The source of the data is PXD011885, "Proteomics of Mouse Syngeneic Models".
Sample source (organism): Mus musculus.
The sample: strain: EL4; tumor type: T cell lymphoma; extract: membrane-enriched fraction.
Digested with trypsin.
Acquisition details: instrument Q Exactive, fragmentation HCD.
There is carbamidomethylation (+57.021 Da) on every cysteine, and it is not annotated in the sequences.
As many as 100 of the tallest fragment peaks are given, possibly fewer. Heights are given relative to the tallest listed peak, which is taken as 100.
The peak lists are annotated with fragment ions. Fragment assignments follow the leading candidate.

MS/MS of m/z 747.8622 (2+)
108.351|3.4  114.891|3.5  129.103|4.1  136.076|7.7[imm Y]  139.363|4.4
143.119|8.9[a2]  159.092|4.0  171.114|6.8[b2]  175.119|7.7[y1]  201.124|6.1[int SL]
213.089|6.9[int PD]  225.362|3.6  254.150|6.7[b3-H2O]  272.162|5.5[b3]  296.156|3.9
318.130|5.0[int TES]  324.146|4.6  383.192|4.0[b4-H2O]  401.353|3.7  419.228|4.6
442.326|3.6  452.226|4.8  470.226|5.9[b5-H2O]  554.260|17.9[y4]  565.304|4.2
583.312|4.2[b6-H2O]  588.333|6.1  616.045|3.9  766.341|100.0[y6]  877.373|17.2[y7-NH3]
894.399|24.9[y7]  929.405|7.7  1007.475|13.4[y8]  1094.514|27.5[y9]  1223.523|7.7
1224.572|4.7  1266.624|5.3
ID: GLTESLQPDYSER (0.99)
PTMs: none | Theoretical neutral mass: 1493.6998 Da | Intensity explained: 76% | Bonds covered: 8 of 12 | Protein match: Cytokine receptor common subunit gamma (Il2rg, P34902) | Neutral mass: 1493.710 Da | Residues the ladder does not order: G1-L2, P8-D9, Y10-E12